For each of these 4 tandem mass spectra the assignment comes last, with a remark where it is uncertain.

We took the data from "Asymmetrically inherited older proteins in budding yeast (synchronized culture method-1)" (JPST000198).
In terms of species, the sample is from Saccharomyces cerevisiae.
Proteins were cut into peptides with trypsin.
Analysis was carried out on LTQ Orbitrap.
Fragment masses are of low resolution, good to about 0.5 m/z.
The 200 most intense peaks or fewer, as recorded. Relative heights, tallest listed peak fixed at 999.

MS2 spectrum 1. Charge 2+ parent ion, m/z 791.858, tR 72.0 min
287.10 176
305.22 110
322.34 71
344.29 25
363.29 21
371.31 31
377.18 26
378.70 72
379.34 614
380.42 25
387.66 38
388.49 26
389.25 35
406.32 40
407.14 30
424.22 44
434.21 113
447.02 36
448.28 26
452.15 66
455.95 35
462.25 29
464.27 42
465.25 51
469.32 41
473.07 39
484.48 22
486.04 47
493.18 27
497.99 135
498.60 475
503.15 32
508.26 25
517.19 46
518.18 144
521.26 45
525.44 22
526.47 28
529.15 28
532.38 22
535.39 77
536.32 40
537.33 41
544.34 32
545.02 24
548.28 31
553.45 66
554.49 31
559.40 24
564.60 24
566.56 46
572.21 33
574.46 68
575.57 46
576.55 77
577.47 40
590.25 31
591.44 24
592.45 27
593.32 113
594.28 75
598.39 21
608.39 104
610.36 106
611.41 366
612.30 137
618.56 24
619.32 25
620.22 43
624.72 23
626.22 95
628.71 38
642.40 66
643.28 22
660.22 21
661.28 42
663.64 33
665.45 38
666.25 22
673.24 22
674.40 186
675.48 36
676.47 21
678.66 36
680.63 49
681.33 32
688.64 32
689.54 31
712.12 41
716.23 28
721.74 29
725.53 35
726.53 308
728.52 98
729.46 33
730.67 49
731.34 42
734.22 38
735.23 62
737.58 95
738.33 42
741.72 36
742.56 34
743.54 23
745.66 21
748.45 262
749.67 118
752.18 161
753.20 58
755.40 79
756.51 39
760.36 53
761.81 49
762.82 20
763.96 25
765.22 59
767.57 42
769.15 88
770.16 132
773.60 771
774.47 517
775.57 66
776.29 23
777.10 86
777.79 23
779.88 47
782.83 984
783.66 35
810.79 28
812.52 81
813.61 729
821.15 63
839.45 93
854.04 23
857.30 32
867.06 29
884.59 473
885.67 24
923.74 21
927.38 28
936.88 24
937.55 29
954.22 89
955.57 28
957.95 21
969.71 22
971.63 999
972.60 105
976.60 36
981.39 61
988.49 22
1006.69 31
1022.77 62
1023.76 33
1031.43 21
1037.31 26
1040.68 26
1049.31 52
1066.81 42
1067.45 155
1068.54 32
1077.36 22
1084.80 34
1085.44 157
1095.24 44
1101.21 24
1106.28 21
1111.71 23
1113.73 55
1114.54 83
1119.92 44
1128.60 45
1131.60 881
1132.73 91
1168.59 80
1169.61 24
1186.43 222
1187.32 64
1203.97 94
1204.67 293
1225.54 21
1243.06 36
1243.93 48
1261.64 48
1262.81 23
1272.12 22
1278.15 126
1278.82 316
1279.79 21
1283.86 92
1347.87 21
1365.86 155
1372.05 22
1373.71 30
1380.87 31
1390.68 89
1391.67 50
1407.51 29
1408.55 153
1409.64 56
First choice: C[Carbamidomethyl]GSFC[Carbamidomethyl]SASDILGFR[Label:13C(6)], probability 0.99
Modifications: carbamidomethylation on C1, carbamidomethylation on C5 and a heavy SILAC label on R14
Theoretical neutral mass: 1581.7011 Da
Fragment matches: 287.10 [b3-H2O], 305.22 [b3], 434.21 [b4-H2O], 498.60 [y4], 611.41 [y5], 681.33 [b6-H2O], 726.53 [y6], 770.16 [b7], 782.83 [parent-H2O++], 813.61 [y7], 839.45 [b8-H2O], 857.30 [b8], 884.59 [y8], 885.67 [y8 isotope], 971.63 [y9], 972.60 [y9 isotope], 1067.45 [b10-H2O], 1068.54 [b10-H2O isotope], 1085.44 [b10], 1114.54 [y10-NH3], 1131.60 [y10], 1132.73 [y10 isotope], 1278.82 [y11], 1279.79 [y11 isotope], 1365.86 [y12]

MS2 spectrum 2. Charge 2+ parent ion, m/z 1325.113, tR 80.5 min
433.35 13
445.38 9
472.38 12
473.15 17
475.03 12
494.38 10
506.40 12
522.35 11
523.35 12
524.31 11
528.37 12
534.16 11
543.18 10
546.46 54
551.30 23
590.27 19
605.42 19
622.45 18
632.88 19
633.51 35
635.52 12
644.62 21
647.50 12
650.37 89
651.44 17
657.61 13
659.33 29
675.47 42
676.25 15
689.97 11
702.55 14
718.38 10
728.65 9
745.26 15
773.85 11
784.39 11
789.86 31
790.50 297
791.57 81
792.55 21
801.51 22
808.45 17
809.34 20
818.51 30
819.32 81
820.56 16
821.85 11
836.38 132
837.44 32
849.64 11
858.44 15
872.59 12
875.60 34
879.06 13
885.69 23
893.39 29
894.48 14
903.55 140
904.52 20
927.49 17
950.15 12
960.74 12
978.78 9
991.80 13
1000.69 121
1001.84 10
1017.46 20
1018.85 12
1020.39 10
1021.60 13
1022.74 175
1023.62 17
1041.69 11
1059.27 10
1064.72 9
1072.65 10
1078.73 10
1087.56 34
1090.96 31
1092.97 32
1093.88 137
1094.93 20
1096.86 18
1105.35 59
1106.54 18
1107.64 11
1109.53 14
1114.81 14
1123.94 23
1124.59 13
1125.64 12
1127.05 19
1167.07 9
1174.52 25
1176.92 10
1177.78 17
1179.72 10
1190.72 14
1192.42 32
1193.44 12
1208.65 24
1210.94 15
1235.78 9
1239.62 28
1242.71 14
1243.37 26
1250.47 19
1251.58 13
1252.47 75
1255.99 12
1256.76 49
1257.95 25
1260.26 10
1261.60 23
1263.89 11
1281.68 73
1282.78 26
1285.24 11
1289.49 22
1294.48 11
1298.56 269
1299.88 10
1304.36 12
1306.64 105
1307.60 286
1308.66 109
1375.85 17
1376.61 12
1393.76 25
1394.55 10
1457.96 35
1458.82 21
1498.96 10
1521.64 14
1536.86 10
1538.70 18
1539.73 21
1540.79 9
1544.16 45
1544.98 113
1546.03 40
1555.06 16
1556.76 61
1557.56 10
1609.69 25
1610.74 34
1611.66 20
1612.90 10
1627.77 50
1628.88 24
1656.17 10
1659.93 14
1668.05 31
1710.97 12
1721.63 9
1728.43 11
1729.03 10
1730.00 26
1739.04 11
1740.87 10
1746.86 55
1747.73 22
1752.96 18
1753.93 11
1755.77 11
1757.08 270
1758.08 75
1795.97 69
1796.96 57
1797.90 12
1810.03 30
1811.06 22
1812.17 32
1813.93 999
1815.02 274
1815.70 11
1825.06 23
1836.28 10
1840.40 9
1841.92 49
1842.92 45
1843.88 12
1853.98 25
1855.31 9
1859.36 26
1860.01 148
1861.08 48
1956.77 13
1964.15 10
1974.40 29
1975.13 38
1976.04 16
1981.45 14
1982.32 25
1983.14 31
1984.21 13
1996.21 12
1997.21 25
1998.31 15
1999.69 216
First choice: C[Carbamidomethyl]QDFVWGPDSNSYALIDETGQIK[Label:13C(6)], probability 0.99
Modifications: carbamidomethylation on C1 and a heavy SILAC label on K23
Theoretical neutral mass: 2648.2160 Da
Fragment matches: 551.30 [b4], 633.51 [b5-NH3], 650.37 [b5], 651.44 [b5 isotope], 818.51 [b6-H2O], 819.32 [b6-NH3], 836.38 [b6], 837.44 [b6 isotope], 875.60 [b7-H2O], 893.39 [b7], 894.48 [b7 isotope], 1000.69 [y18++], 1022.74 [y9], 1023.62 [y9 isotope], 1087.56 [b9-H2O], 1093.88 [y10], 1094.93 [y10 isotope], 1174.52 [b10-H2O], 1256.76 [y11], 1257.95 [y11 isotope], 1289.49 [b11-NH3], 1306.64 [b11], 1393.76 [b12], 1457.96 [y13], 1458.82 [y13 isotope], 1539.73 [b13-NH3], 1540.79 [b13-NH3 isotope], 1544.98 [y14], 1546.03 [y14 isotope], 1556.76 [b13], 1609.69 [b14-H2O], 1610.74 [b14-NH3], 1611.66 [b14-NH3 isotope], 1627.77 [b14], 1628.88 [b14 isotope], 1757.08 [y16], 1758.08 [y16 isotope], 1795.97 [y17-H2O], 1813.93 [y17], 1815.02 [y17 isotope], 1853.98 [b16]

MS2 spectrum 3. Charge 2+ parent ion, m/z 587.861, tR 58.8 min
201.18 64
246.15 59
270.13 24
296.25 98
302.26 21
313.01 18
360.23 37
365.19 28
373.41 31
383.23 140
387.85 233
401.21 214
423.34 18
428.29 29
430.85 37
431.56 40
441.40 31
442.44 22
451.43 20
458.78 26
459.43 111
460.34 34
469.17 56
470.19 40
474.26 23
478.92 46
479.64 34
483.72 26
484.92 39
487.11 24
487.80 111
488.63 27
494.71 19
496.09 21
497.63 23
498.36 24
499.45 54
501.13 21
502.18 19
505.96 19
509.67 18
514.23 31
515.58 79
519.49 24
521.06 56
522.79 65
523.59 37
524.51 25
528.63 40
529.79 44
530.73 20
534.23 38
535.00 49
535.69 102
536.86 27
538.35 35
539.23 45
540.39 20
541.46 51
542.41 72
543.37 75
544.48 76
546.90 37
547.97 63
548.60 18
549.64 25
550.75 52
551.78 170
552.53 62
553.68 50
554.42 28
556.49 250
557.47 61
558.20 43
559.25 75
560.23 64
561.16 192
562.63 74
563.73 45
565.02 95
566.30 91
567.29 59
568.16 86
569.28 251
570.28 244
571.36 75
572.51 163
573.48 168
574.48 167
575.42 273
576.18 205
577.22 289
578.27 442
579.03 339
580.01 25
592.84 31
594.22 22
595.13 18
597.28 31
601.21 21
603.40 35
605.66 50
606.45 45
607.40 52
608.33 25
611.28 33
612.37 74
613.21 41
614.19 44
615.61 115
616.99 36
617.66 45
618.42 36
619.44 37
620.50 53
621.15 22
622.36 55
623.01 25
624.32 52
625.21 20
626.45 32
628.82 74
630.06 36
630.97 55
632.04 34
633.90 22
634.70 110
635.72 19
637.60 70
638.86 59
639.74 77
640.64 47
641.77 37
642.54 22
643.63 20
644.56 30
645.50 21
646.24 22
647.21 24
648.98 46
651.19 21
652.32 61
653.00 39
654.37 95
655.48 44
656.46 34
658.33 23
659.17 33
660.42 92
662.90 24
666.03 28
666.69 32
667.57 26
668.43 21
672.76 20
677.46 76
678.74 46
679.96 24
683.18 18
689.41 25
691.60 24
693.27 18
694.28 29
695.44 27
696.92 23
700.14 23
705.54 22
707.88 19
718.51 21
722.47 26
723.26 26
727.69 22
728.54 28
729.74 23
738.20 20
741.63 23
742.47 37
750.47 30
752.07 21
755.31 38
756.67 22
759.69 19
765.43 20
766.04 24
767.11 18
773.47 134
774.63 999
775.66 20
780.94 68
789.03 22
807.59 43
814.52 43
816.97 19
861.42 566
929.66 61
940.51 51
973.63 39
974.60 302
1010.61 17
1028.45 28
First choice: VTISPAAPTALK[Label:13C(6)], probability 0.99
Modifications: a heavy SILAC label on K12
Theoretical neutral mass: 1173.7065 Da
Fragment matches: 201.18 [b2], 296.25 [b3-H2O], 383.23 [b4-H2O], 387.85 [y8++], 401.21 [b4], 487.80 [y10++], 498.36 [b5], 569.28 [b6], 660.42 [y7-NH3], 677.46 [y7], 774.63 [y8], 775.66 [y8 isotope], 861.42 [y9], 974.60 [y10]

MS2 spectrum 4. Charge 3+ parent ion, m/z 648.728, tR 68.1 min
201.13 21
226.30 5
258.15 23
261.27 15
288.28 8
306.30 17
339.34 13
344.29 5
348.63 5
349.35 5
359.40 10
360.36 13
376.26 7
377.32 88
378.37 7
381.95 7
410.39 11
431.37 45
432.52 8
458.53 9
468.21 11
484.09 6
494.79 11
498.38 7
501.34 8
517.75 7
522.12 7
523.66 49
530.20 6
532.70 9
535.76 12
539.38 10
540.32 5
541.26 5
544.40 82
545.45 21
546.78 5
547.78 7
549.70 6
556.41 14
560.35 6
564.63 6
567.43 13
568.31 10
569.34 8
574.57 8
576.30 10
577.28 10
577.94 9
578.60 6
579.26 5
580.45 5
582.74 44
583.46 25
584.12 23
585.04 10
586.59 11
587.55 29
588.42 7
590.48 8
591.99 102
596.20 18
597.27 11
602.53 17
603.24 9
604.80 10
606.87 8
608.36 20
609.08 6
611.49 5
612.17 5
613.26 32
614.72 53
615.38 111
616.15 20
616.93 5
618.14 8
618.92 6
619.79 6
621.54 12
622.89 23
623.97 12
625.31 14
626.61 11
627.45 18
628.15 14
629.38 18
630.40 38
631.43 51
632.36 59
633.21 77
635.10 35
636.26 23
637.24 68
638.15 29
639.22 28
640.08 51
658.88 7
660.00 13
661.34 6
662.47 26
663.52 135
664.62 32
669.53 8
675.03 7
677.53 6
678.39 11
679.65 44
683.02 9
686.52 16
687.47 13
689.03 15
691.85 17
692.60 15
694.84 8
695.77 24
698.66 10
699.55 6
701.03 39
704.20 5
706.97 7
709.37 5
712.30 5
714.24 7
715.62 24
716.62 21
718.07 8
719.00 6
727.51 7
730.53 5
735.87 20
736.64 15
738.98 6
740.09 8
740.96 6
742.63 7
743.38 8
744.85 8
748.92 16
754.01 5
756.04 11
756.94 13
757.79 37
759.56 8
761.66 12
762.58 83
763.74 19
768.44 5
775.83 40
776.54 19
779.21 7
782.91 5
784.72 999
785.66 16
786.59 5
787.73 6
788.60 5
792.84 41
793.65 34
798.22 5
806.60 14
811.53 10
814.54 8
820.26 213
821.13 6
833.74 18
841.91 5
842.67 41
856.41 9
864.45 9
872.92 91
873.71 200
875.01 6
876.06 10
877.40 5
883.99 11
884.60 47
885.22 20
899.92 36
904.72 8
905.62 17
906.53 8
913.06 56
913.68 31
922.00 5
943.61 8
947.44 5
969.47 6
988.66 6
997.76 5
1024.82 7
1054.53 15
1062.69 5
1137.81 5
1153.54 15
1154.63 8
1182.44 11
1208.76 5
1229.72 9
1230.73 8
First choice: unknown